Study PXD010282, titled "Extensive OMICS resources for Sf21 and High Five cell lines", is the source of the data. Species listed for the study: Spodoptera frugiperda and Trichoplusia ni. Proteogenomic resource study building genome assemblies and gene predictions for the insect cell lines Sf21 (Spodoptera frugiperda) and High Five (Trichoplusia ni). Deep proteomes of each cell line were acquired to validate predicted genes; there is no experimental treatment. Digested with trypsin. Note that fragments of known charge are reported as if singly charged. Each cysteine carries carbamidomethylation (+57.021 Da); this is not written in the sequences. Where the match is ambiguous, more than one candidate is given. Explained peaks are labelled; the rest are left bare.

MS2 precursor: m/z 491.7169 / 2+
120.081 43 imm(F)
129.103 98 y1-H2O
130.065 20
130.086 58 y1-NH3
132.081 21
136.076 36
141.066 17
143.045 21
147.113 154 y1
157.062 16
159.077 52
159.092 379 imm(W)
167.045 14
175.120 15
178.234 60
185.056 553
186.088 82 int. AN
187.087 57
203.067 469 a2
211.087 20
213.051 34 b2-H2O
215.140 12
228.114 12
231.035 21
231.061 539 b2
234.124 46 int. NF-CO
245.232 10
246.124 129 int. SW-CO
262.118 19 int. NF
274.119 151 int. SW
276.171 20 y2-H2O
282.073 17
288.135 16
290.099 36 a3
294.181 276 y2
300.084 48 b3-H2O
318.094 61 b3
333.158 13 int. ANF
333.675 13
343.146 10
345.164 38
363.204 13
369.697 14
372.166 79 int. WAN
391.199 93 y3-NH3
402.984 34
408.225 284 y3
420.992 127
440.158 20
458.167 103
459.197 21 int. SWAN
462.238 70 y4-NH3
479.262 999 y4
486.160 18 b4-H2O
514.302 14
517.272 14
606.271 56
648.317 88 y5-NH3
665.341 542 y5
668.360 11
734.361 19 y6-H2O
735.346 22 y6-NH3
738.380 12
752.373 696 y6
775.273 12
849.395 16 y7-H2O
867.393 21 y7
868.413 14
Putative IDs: {"DDSWANFK": "firm, 99%"}
Mods: none
Molecular formula: C44H59N11O15
Mass error: +0.0 ppm
Cleavages seen: 7 of 7
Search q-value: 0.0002
Precursor neutral mass: 981.419 Da
Order not shown by the fragments: none